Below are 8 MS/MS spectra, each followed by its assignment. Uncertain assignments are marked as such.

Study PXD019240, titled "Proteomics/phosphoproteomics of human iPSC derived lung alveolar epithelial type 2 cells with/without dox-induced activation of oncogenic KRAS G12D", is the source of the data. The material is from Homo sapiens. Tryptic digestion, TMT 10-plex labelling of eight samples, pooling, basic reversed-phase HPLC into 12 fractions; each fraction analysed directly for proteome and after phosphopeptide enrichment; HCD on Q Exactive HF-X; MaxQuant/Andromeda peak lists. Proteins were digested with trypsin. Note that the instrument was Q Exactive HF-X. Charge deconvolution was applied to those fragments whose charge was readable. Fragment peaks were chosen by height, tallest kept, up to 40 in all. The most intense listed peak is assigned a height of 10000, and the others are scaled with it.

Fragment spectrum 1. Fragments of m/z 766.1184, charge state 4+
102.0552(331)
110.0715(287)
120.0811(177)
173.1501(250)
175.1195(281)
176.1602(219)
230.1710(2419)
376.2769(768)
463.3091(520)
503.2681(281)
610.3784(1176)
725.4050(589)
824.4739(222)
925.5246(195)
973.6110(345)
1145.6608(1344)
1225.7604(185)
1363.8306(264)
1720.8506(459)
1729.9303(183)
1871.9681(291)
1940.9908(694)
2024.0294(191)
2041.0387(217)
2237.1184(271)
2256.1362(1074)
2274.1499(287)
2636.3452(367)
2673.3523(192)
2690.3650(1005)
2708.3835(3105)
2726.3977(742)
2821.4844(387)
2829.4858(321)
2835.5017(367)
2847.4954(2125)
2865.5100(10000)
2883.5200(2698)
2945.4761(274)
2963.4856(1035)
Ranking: {"[TMT6plex]-SGEIK[TMT6plex]GN[Deamidated]GS[Phospho]GGSRENS[Phospho]TVDFSK[TMT6plex]": 0.90}
Bonds covered: 9 of 21; From protein: Sodium bicarbonate cotransporter 3 (SLC4A7, Q9Y6M7)
Fragment annotation: imm(E) at 102.06 | imm(F) at 120.08 | cleaved tag at 230.17 | y1 at 376.28 | y2 at 463.31 | b3 at 503.27 | y3 at 610.38 | y4 at 725.41 | y5 at 824.47 | y6 at 925.52 | b5 at 973.61 | b7 at 1145.66 | b15-H3PO4 at 1871.97

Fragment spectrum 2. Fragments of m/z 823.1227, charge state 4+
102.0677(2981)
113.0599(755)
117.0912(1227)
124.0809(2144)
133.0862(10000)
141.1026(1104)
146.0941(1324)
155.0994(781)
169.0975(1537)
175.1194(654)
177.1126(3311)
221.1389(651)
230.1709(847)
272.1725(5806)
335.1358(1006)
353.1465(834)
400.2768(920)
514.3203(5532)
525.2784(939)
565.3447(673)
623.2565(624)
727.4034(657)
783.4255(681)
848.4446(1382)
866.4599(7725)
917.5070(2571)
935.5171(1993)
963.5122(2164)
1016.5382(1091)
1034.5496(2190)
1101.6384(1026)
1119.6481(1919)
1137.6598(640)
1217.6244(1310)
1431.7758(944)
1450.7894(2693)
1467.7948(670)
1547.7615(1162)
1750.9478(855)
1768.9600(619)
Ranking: {"[TMT6plex]-GLNPDGT[Phospho]PALS[Phospho]TLGGFS[Phospho]PASK[TMT6plex]PSS[Phospho]PR": 0.30, "[TMT6plex]-GLNPDGT[Phospho]PALST[Phospho]LGGFS[Phospho]PASK[TMT6plex]PSS[Phospho]PR": 0.20, "[TMT6plex]-GLNPDGT[Phospho]PALSTLGGFS[Phospho]PAS[Phospho]K[TMT6plex]PSS[Phospho]PR": 0.20}
Fragment annotation (first sequence): y1 at 175.12 | cleaved tag at 230.17 | y2 at 272.17 | b2 at 400.28 | b3 at 514.32 | y5-H3PO4 at 525.28 | y5 at 623.26 | b6 at 783.43 | b7-H3PO4 at 866.46 | b8-H3PO4 at 963.51 | b9-H3PO4 at 1034.55 | y9-H3PO4 at 1137.66 | y9-H2O at 1217.62

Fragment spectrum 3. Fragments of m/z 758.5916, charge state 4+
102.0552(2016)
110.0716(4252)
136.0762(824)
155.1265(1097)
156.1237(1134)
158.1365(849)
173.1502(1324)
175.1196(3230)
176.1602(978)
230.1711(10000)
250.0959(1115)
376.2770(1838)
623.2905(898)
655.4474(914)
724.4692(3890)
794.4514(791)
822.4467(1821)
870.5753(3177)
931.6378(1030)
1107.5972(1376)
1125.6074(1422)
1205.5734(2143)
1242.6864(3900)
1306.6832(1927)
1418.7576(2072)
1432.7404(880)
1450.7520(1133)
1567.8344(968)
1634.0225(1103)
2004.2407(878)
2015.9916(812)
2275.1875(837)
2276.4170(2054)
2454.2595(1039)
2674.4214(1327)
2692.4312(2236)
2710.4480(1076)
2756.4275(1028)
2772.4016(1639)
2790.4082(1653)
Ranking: {"[TMT6plex]-GIVRS[Phospho]PC[Carbamidomethyl]GSPT[Phospho]GS[Phospho]PK[TMT6plex]SSPC[Carbamidomethyl]M[Oxidation]VR": 0.40, "[TMT6plex]-GIVRS[Phospho]PC[Carbamidomethyl]GS[Phospho]PTGS[Phospho]PK[TMT6plex]SSPC[Carbamidomethyl]M[Oxidation]VR": 0.35, "[TMT6plex]-GIVRS[Phospho]PC[Carbamidomethyl]GS[Phospho]PT[Phospho]GSPK[TMT6plex]SSPC[Carbamidomethyl]M[Oxidation]VR": 0.10}
Fragment annotation (first sequence): y1 at 175.12 | cleaved tag at 230.17 | b4 at 655.45 | b5-H3PO4 at 724.47 | a5 at 794.45 | b5 at 822.45 | b9-H3PO4 at 1125.61 | b9-H2O at 1205.57 | y9-CH4SO at 1242.69 | y9 at 1306.68 | y11-H3PO4 at 1432.74

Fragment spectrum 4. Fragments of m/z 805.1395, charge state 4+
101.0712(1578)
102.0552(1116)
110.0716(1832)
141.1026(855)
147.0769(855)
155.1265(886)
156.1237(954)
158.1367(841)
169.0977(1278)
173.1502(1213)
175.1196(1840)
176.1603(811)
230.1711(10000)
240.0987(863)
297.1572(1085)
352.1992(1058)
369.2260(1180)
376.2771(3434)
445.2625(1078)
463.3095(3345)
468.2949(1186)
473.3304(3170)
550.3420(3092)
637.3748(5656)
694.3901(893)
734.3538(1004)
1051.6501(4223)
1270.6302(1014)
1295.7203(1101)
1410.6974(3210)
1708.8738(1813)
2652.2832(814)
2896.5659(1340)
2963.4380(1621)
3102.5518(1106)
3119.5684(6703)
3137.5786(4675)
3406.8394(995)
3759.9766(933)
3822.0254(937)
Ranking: {"[TMT6plex]-ISNC[Carbamidomethyl]C[Carbamidomethyl]IHRAS[Phospho]PNSDEDK[TMT6plex]PEVPPR at M+1": 0.75, "[TMT6plex]-IS[Phospho]NC[Carbamidomethyl]C[Carbamidomethyl]IHRASPNSDEDK[TMT6plex]PEVPPR at M+1": 0.15}
From protein: ERBB receptor feedback inhibitor 1 (ERRFI1, Q9UJM3)
Fragment annotation (first sequence): imm(E) at 102.06 | imm(H) at 110.07 | y1 at 175.12 | cleaved tag at 230.17 | y3-NH3 at 352.20 | y3 at 369.23 | y4 at 468.29 | y6 at 694.39 | y7 at 1051.65 | b8 at 1270.63 | y9 at 1295.72 | b10-H3PO4 at 1410.70 | y13 at 1708.87

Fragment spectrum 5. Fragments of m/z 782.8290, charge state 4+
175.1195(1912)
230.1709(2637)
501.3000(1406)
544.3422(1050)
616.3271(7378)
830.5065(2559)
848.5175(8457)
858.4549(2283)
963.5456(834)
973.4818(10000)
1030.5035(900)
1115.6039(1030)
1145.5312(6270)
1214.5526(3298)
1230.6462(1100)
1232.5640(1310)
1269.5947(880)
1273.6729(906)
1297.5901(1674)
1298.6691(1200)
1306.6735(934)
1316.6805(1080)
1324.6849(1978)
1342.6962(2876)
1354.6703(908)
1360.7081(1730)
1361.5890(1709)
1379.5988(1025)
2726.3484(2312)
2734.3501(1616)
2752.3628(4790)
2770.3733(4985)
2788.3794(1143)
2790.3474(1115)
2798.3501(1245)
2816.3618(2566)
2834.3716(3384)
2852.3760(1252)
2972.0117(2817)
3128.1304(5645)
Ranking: {"[TMT6plex]-RDDIEDGDSM[Oxidation]IS[Phospho]S[Phospho]ATS[Phospho]DTGSAK[TMT6plex]R": 0.40, "[TMT6plex]-RDDIEDGDSM[Oxidation]IS[Phospho]SAT[Phospho]S[Phospho]DTGSAK[TMT6plex]R": 0.20, "[TMT6plex]-RDDIEDGDSM[Oxidation]IS[Phospho]S[Phospho]AT[Phospho]SDTGSAK[TMT6plex]R": 0.15, "[TMT6plex]-RDDIEDGDSM[Oxidation]ISS[Phospho]AT[Phospho]S[Phospho]DTGSAK[TMT6plex]R": 0.15}
From protein: Protein polybromo-1 (PBRM1, Q86U86)
Fragment annotation (first sequence): y1 at 175.12 | cleaved tag at 230.17 | b2 at 501.30 | b3 at 616.33 | y6-H2O at 830.51 | y6 at 848.52 | b5 at 858.45 | y7 at 963.55 | b6 at 973.48 | b7 at 1030.50 | b8 at 1145.53 | b9-H2O at 1214.55 | b9 at 1232.56 | b10-H2O at 1361.59 | b10 at 1379.60

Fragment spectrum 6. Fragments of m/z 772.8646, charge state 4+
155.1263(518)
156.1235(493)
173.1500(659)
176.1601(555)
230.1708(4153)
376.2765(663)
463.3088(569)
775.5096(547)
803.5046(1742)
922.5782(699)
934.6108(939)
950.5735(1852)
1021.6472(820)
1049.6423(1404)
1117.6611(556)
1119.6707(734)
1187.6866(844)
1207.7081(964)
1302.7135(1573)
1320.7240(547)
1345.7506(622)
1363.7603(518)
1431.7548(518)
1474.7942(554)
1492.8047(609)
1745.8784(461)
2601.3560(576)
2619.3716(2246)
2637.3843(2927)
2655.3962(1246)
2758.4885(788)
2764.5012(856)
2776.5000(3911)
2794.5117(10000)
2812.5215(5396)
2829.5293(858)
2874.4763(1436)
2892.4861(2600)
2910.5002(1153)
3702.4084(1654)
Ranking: {"[TMT6plex]-SK[TMT6plex]EFVS[Phospho]S[Phospho]DESS[Phospho]SGENK[TMT6plex]SK[TMT6plex]": 0.40, "[TMT6plex]-SK[TMT6plex]EFVS[Phospho]S[Phospho]DES[Phospho]SSGENK[TMT6plex]SK[TMT6plex]": 0.25, "[TMT6plex]-SK[TMT6plex]EFVSS[Phospho]DES[Phospho]S[Phospho]SGENK[TMT6plex]SK[TMT6plex]": 0.10, "[TMT6plex]-SK[TMT6plex]EFVS[Phospho]SDES[Phospho]S[Phospho]SGENK[TMT6plex]SK[TMT6plex]": 0.10}
From protein: FACT complex subunit SSRP1 (SSRP1, Q08945)
Fragment annotation (first sequence): cleaved tag at 230.17 | y1 at 376.28 | y2 at 463.31 | a3 at 775.51 | b3 at 803.50 | a4 at 922.58 | y4 at 934.61 | b4 at 950.57 | a5 at 1021.65 | b5 at 1049.64 | y7 at 1207.71 | y9-H3PO4 at 1363.76 | y10-H3PO4 at 1492.80

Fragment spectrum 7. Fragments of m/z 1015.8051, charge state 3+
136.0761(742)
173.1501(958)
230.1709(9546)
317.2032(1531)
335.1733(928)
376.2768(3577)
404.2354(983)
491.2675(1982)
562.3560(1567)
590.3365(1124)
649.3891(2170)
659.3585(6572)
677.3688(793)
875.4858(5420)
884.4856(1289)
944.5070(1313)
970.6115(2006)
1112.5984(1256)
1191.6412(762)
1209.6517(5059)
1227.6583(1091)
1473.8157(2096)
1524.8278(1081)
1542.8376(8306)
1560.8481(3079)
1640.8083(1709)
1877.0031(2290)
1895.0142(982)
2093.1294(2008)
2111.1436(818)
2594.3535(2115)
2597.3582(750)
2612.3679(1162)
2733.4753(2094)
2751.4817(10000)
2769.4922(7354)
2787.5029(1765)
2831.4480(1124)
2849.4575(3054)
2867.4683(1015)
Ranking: {"[TMT6plex]-SSSVSPS[Phospho]SWK[TMT6plex]S[Phospho]PPAS[Phospho]PESWK[TMT6plex]": 0.40, "[TMT6plex]-SSSVSPSS[Phospho]WK[TMT6plex]S[Phospho]PPAS[Phospho]PESWK[TMT6plex]": 0.25, "[TMT6plex]-SSSVS[Phospho]PSSWK[TMT6plex]S[Phospho]PPAS[Phospho]PESWK[TMT6plex]": 0.25}
From protein: Chromosome alignment-maintaining phosphoprotein 1 (CHAMP1, Q96JM3)
Fragment annotation (first sequence): cleaved tag at 230.17 | b1 at 317.20 | y1 at 376.28 | b2 at 404.24 | b3 at 491.27 | y2 at 562.36 | b4 at 590.34 | y3 at 649.39 | b5-H2O at 659.36 | b5 at 677.37 | y5 at 875.49 | y6-H3PO4 at 944.51 | y8-H3PO4 at 1112.60 | y9-H3PO4 at 1209.65 | b10-H3PO4 at 1473.82 | b11-H3PO4 at 1640.81

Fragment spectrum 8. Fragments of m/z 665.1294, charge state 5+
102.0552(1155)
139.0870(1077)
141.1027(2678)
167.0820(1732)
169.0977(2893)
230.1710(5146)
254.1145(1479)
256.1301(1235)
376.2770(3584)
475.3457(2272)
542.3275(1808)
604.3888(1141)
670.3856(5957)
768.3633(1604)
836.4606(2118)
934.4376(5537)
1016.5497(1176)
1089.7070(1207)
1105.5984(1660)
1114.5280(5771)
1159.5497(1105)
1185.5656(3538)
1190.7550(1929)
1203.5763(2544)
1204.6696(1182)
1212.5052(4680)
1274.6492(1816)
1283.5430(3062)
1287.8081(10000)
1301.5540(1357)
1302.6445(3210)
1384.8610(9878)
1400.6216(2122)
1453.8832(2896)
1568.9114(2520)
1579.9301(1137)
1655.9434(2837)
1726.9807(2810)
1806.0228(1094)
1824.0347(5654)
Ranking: no confident match